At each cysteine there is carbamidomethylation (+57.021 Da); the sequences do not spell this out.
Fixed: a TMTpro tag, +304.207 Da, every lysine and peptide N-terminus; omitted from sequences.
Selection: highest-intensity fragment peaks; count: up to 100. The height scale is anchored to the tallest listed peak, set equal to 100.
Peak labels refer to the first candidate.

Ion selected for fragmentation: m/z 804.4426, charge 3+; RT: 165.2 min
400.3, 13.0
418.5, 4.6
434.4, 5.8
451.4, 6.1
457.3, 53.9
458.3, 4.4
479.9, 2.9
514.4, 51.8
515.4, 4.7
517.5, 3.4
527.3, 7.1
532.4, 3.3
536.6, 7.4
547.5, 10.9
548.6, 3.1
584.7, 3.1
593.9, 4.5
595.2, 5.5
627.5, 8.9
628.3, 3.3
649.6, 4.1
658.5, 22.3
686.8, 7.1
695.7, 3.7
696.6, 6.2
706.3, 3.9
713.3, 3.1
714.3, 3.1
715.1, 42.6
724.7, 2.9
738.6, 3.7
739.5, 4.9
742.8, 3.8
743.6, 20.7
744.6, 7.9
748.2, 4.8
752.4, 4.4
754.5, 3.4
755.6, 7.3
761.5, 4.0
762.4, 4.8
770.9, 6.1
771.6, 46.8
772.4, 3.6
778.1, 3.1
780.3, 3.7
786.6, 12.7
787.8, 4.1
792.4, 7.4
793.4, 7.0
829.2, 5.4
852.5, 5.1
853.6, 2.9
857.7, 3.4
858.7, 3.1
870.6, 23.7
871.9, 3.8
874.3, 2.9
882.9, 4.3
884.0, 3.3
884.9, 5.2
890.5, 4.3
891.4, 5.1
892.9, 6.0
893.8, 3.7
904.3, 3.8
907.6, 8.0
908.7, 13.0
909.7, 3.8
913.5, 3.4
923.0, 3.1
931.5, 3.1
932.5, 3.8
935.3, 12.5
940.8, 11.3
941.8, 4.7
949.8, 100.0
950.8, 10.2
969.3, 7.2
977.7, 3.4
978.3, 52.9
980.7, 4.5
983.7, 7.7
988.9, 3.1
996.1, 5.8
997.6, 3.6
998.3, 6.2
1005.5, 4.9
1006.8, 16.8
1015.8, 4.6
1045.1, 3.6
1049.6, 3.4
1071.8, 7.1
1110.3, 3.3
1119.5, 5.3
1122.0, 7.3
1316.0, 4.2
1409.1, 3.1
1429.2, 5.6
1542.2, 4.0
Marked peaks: 400.3 = y3 | 434.4 = b1 | 457.3 = y4 | 458.3 = y4 iso1 | 514.4 = y5 | 515.4 = y5 iso1 | 547.5 = b2 | 548.6 = b2 iso1 | 627.5 = y6 | 658.5 = b9++ | 715.1 = b10++ | 743.6 = b4 | 744.6 = b4 iso1 | 755.6 = y7 | 771.6 = b11++ | 778.1 = y14++ | 857.7 = b5 | 870.6 = y8 | 940.8 = b6-H2O or b14-H2O++ | 949.8 = b14++ | 978.3 = b15++ | 983.7 = y9 | 1006.8 = b16++ | 1071.8 = b7 | 1316.0 = b9
Rank 1: ELPVNTLDELIDQLGGPQR
ID confidence: 99%
Also possible: n/a
Molecular formula: C99[13C]7H176N26[15N]2O35
Error: +1.3 ppm
Protein: Protein strawberry notch homolog 2 (SBNO2, Q9Y2G9)
Position in protein: 728-746
Precursor neutral mass: 2410.306 Da

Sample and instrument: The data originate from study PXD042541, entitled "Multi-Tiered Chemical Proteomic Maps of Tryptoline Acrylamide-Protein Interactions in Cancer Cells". The sample under study is from Homo sapiens. Sample conditions: strain: Ramos; material: cells. Digestion enzyme: trypsin. Fragmentation = CID. The fragment scans are low resolution (about ±0.5 m/z).